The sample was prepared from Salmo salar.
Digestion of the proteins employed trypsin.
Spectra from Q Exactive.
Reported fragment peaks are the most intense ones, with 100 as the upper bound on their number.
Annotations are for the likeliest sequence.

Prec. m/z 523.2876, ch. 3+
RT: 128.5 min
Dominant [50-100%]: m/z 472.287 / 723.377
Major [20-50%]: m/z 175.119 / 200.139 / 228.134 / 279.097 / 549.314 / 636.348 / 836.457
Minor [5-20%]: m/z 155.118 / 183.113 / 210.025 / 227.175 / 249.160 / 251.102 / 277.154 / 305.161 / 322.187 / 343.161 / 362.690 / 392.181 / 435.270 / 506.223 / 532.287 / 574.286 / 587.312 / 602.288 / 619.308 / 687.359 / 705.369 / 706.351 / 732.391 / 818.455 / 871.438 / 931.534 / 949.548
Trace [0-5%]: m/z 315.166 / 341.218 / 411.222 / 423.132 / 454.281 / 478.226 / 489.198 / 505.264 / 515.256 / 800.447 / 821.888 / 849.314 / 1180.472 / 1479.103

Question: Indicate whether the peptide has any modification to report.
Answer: No, none to report.

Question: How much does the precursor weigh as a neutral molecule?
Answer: M = (m/z − 1.00728) × 3 = 1566.841 Da.

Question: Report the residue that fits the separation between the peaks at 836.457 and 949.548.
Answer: Observed difference: 113.091. Matching residue: leucine or isoleucine (L/I). Residue mass: 113.084.

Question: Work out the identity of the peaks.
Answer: 723.377: y6 | 636.348: y5 | 200.139: a2 | 228.134: b2 | 549.314: y4 | 836.457: y7 | 175.119: y1 | 279.097: DY internal | 343.161: b3 | 251.102: DY-CO internal | 392.181: LDY internal | 506.223: b4 | 619.308: b5 | 322.187: y2 | 949.548: y8 | 706.351: y6-NH3 | 305.161: y2-NH3 | 435.270: y3 | 227.175: LL internal | 732.391: b6 | 532.287: y4-NH3 | 705.369: y6-H2O | 277.154: YL internal | 249.160: YL-CO internal | 931.534: y8-H2O | 818.455: y7-H2O | 505.264: LDYL internal | 315.166: a3 | 489.198: b4-NH3 | 478.226: a4

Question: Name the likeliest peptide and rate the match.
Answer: NLDYLLLSSNLFR (confidence 99%)

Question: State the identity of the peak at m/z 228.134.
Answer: The identity of the m/z 228.134 peak is b2: the first 2 residues (NL), charge 1+.

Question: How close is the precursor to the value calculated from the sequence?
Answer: That is an error of +0.2 ppm, since the calculated m/z is 523.2875.

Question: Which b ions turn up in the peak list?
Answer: b2, b3, b4, b5 and b6.

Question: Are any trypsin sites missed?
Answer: Missed sites: 0.